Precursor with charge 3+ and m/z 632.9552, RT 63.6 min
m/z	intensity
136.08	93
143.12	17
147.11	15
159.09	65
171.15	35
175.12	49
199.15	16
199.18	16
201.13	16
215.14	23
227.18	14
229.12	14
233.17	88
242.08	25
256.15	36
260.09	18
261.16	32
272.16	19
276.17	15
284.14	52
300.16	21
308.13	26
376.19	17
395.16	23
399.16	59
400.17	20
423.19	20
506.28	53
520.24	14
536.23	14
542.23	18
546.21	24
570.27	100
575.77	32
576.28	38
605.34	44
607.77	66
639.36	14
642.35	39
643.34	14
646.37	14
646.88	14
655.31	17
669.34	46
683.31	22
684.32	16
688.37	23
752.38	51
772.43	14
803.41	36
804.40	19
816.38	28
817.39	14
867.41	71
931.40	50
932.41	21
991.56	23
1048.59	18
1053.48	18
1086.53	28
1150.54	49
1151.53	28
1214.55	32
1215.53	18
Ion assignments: 175.12 y1 +R, 276.17 y2 +T, 570.27 y4 +FM(ox), 669.34 y5 +V, 816.38 y6 +M(ox), 931.40 y7 +D, 1214.55 y9 +PW, 607.77 y9++, 261.16 b2 +IF, 376.19 b3 +D, 520.24 b5 +SG, 683.31 b6 +Y, 605.34 y5-CH4SO, 752.38 y6-CH4SO, 400.17 y6-NH3++, 867.41 y7-CH4SO, 1150.54 y9-CH4SO, 575.77 y9-CH4SO++, 233.17 a2, 655.31 a6, 242.08 DSG-H2O internal, 260.09 DSG internal, 308.13 SGY internal, 136.08 imm Y, 159.09 imm W, 576.28 y9-CH4SO++ iso1
Proposed peptide: IFDSGYPWDM(ox)VFM(ox)TR, high
PTMs: oxidation on M10 and oxidation on M13 | Theoretical neutral mass: 1895.8222 Da | Precursor error: +11.3 ppm | Bond coverage: 10 of 14 | From protein: Flavin-containing monooxygenase 1 (FMO1, Q01740) | Position in protein: 224-238

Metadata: Origin (species): Homo sapiens. The sample: material: kidney biopsy, formalin-fixed paraffin-embedded; clinical group: focal segmental glomerulosclerosis (children). Digestion was done with trypsin. MS2 spectra: HCD, acquired on Q Exactive HF.